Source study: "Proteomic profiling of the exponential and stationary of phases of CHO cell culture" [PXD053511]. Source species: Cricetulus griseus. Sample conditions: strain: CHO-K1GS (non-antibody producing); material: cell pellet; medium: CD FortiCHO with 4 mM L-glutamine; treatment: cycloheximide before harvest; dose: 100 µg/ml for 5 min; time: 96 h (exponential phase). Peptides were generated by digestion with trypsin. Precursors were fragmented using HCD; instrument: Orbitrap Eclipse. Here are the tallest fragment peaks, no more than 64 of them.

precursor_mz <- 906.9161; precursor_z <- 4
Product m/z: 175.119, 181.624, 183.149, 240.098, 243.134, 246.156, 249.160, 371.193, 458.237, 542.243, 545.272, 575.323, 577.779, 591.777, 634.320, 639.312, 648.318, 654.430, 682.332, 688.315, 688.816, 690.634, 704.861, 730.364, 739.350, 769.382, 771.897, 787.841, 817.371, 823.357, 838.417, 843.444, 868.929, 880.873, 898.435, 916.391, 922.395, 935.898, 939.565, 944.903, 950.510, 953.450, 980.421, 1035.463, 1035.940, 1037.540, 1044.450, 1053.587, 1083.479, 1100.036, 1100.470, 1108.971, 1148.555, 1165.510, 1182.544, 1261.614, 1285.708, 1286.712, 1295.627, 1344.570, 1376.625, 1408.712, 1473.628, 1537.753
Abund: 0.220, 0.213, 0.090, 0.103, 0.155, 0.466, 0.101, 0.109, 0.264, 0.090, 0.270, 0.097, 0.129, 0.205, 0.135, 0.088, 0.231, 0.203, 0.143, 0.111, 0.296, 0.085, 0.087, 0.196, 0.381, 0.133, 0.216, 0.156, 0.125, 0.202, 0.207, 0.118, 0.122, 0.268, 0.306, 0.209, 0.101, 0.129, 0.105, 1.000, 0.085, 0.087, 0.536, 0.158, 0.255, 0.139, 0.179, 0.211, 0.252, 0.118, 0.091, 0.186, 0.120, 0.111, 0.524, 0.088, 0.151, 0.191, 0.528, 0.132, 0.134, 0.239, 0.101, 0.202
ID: FLSEHPGGEEVLLEQAGADATES(fo)FEDVGHSPDAR - 0.85 or anything else - 0.15
Molecular formula: C155H230N42O59
Calculated mass: 3623.6288 Da
Mass error: +1.8 ppm
Share of listed intensity explained: 66%
Bonds covered: 20 of 33
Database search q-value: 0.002
Organism: Cricetulus griseus
Precursor neutral mass: 3623.635 Da
Order not shown by the fragments: F1-E10, E22-E25, P31-D32
Peak labels: y1 = 175.119, LE internal = 243.134, y2 = 246.156, LEQ internal = 371.193, y4 = 458.237, b10(2+) = 542.243, y5 = 545.272, b11(2+) = 591.777, b12-H2O(2+) = 639.312, b12(2+) = 648.318, y6 = 682.332, b13(2+) = 704.861, y7 = 739.350, b14(2+) = 769.382, y14(2+) = 787.841, y15(2+) = 823.357, y8 = 838.417, b16(2+) = 868.929, y16(2+) = 880.873, y17(2+) = 916.391, y18-H2O(2+) = 935.898, y18(2+) = 944.903, y9 = 953.450, y19(2+) = 980.421, y20-NH3(2+) = 1035.940, y20(2+) = 1044.450, b10 = 1083.479, y21(2+) = 1108.971, y22(2+) = 1165.510, b11 = 1182.544, b12 = 1295.627, b13 = 1408.712, y13 = 1473.628, b14 = 1537.753